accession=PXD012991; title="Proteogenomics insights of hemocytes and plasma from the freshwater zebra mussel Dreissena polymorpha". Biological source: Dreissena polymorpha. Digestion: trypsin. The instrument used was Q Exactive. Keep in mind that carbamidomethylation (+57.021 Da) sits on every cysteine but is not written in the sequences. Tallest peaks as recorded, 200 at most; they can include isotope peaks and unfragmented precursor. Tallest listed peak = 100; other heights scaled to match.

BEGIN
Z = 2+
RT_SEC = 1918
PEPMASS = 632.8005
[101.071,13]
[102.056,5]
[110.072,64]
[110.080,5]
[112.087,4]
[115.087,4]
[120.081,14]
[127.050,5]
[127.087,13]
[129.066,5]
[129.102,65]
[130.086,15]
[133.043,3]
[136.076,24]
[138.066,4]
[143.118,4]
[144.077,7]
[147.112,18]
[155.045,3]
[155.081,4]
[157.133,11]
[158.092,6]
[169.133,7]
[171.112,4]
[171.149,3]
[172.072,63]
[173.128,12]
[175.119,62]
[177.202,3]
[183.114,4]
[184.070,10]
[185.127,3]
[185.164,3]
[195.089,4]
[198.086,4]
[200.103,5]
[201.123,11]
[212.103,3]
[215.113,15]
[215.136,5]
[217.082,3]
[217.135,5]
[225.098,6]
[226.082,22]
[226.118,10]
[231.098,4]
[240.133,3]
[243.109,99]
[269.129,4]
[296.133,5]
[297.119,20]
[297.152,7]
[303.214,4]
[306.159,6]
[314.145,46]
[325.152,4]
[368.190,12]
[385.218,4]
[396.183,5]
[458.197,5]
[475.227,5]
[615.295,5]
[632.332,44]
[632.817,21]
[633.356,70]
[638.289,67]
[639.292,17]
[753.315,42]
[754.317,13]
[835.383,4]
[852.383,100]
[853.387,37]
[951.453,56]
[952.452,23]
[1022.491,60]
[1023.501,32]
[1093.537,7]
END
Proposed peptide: NGAAVVDYNGER
Posterior probability: 99%
PTMs: none
Calculated monoisotopic mass: 1263.5844 Da
Explained intensity: 63%
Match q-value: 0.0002
From protein: Protein disulfide-isomerase (DPMN_032325, A0A9D4M3R1)
Residues: 445-456
Taxon: Dreissena polymorpha
Neutral mass: 1263.586 Da
Explained peaks:
175.12 y1
475.23 y4
638.29 y5
753.32 y6
852.38 y7
951.45 y8
1022.49 y9
172.07 b2
243.11 b3
314.15 b4
158.09 y1-NH3
458.20 y4-NH3
155.05 b2-NH3
225.10 b3-H2O
226.08 b3-NH3
296.13 b4-H2O
297.12 b4-NH3
396.18 b5-NH3
144.08 a2
215.11 a3
101.07 internal-GA-CO
129.07 internal-GA
143.12 internal-AV-CO
171.11 internal-AV
200.10 internal-GAA
102.06 E immonium
112.09 R-NH3 immonium
136.08 Y immonium
639.29 y5 isotope
754.32 y6 isotope
853.39 y7 isotope
952.45 y8 isotope
1023.50 y9 isotope